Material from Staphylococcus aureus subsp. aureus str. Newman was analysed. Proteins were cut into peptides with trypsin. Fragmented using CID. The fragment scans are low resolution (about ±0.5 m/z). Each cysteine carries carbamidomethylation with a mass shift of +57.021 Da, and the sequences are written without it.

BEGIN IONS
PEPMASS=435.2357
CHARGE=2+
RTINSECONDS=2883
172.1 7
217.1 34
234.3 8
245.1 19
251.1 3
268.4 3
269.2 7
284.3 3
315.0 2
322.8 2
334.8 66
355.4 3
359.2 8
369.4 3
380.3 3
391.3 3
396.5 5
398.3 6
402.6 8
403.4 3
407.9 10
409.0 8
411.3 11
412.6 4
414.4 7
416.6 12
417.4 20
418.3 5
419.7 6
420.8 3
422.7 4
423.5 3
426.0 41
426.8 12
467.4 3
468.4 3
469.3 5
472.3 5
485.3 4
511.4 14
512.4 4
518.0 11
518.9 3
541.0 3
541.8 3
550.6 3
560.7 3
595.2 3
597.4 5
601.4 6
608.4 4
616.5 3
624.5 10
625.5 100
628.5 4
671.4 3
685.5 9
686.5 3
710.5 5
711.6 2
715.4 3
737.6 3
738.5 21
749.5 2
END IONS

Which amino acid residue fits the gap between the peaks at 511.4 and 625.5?
The gap equals 114.1 and corresponds to asparagine (N), which has a residue mass of 114.0.

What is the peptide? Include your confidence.
MLNLENK(+8.01) [85%]; else MINLENK(+8.01) [15%]

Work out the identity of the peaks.
- 269.2: y2
- 398.3: y3
- 511.4: y4
- 625.5: y5
- 738.5: y6
- 245.1: b2
- 359.2: b3
- 472.3: b4
- 601.4: b5
- 715.4: b6
- 380.3: y3-H2O
- 608.4: y5-NH3
- 217.1: a2
- 426.0: p-H2O++
- 512.4: y4 13C